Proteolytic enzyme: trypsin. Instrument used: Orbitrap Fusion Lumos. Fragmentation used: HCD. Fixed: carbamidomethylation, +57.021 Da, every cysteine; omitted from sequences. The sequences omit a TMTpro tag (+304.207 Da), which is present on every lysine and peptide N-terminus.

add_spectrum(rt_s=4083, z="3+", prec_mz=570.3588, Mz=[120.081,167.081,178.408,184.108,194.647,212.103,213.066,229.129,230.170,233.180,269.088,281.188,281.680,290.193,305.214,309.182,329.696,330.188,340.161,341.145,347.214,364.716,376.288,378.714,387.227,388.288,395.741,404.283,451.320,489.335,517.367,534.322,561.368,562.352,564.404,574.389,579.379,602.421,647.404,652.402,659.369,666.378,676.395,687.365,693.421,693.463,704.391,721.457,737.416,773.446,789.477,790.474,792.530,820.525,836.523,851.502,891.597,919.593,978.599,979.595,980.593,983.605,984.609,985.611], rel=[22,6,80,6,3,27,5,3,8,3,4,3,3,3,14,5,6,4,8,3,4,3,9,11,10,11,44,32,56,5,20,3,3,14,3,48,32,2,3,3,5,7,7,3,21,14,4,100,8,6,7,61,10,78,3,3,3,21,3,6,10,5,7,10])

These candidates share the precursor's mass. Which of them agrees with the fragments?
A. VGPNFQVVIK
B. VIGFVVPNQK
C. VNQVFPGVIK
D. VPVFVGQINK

Best fit: B

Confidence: almost certain
Peak identities:
120.081,imm. F
184.108,int. PN-CO
212.103,int. PN
281.680,y2-NH3 2+
290.193,y2 2+
305.214,intact tag
340.161,int. PNQ
347.214,y3 2+
376.288,a1
387.227,y4-NH3 2+
395.741,y4 2+
404.283,b1
451.320,y1
517.367,b2
561.368,y2-H2O
562.352,y2-NH3
574.389,b3
579.379,y2
676.395,y3-NH3
693.421,y3
693.463,a4
721.457,b4
773.446,y4-NH3
790.474,y4
792.530,a5
820.525,b5
891.597,a6
919.593,b6